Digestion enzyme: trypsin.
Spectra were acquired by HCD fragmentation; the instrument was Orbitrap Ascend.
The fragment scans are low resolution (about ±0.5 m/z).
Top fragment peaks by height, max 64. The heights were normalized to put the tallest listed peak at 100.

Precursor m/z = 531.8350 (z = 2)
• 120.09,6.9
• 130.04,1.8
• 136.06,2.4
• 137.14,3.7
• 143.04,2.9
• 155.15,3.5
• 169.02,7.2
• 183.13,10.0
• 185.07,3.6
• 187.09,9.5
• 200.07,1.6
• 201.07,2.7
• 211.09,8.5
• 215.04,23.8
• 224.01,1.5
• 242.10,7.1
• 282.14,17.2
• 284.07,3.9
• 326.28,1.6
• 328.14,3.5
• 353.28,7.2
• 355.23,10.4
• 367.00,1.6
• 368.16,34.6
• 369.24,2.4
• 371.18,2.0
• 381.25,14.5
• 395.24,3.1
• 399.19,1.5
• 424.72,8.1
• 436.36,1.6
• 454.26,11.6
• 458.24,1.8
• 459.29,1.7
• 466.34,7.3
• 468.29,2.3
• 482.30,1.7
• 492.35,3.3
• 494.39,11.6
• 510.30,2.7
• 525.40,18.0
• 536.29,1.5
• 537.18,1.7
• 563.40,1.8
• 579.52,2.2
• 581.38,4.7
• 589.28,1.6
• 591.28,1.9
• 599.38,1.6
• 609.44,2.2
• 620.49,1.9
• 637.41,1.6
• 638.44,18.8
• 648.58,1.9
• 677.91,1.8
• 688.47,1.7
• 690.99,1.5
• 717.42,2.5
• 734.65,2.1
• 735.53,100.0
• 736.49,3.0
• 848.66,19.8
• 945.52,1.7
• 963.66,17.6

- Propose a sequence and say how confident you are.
  VDLPLAVLSK[Label:13C(6)15N(2)], 99%

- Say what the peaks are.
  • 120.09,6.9 [unassigned]
• 130.04,1.8 [unassigned]
• 136.06,2.4 [unassigned]
• 137.14,3.7 [y1-H2O]
• 143.04,2.9 [unassigned]
• 155.15,3.5 [y1]
• 169.02,7.2 [unassigned]
• 183.13,10.0 [unassigned]
• 185.07,3.6 [unassigned]
• 187.09,9.5 [a2]
• 200.07,1.6 [unassigned]
• 201.07,2.7 [unassigned]
• 211.09,8.5 [unassigned]
• 215.04,23.8 [b2]
• 224.01,1.5 [unassigned]
• 242.10,7.1 [y2]
• 282.14,17.2 [unassigned]
• 284.07,3.9 [unassigned]
• 326.28,1.6 [unassigned]
• 328.14,3.5 [b3]
• 353.28,7.2 [unassigned]
• 355.23,10.4 [y3]
• 367.00,1.6 [unassigned]
• 368.16,34.6 [y7++]
• 369.24,2.4 [unassigned]
• 371.18,2.0 [unassigned]
• 381.25,14.5 [unassigned]
• 395.24,3.1 [unassigned]
• 399.19,1.5 [unassigned]
• 424.72,8.1 [y8++]
• 436.36,1.6 [unassigned]
• 454.26,11.6 [y4]
• 458.24,1.8 [unassigned]
• 459.29,1.7 [unassigned]
• 466.34,7.3 [unassigned]
• 468.29,2.3 [unassigned]
• 482.30,1.7 [unassigned]
• 492.35,3.3 [unassigned]
• 494.39,11.6 [unassigned]
• 510.30,2.7 [a5]
• 525.40,18.0 [y5]
• 536.29,1.5 [unassigned]
• 537.18,1.7 [unassigned]
• 563.40,1.8 [unassigned]
• 579.52,2.2 [unassigned]
• 581.38,4.7 [a6]
• 589.28,1.6 [unassigned]
• 591.28,1.9 [unassigned]
• 599.38,1.6 [unassigned]
• 609.44,2.2 [b6]
• 620.49,1.9 [unassigned]
• 637.41,1.6 [unassigned]
• 638.44,18.8 [y6]
• 648.58,1.9 [unassigned]
• 677.91,1.8 [unassigned]
• 688.47,1.7 [unassigned]
• 690.99,1.5 [unassigned]
• 717.42,2.5 [y7-H2O]
• 734.65,2.1 [unassigned]
• 735.53,100.0 [y7]
• 736.49,3.0 [y7 13C]
• 848.66,19.8 [y8]
• 945.52,1.7 [unassigned]
• 963.66,17.6 [y9]

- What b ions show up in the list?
  b2, b3 and b6.

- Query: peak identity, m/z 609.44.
  At m/z 609.44 the ion is b6, which denotes the first 6 residues (VDLPLA), charge 1+.